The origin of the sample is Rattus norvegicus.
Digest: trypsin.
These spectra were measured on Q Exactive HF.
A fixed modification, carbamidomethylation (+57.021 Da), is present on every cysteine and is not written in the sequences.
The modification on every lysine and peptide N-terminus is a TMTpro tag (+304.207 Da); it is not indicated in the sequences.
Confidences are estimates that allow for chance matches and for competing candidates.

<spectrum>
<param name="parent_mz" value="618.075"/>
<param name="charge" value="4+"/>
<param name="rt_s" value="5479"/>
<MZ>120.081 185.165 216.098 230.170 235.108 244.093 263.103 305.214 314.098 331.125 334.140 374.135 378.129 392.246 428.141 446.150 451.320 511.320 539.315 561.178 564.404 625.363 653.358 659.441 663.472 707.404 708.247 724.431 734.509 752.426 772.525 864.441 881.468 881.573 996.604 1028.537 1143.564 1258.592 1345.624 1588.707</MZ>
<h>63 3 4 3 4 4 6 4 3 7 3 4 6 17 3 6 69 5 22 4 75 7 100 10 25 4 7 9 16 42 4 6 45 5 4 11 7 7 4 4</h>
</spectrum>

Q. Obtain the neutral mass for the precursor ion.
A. Computed: 2468.271 Da. Method: (m/z − 1.00728) × 4.

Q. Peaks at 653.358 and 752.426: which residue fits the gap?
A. gap=99.068; residue=valine (V); residue mass=99.068

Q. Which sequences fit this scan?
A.
1. SFNVEFDDSQDFAVLK (99%)

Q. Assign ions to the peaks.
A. immonium F (120.081); int(SQ) (216.098); int(FD-CO) (235.108); int(QD) (244.093); int(FD) (263.103); cleaved tag (305.214); int(DSQ) (331.125); int(DFA) (334.140); int(FDD) (378.129); b(1) (392.246); int(DDSQ) (446.150); y(1) (451.320); a(2) (511.320); b(2) (539.315); y(2) (564.404); a(3) (625.363); b(3) (653.358); y(3) (663.472); a(4) (724.431); y(4) (734.509); b(4) (752.426); b(5)-NH3 (864.441); b(5) (881.468); y(5) (881.573); y(6) (996.604); b(6) (1028.537); b(7) (1143.564); b(8) (1258.592); b(9) (1345.624); b(11) (1588.707)

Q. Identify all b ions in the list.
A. b1, b2, b3, b4, b5, b6, b7, b8, b9 and b11.

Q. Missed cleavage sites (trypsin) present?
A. There are none.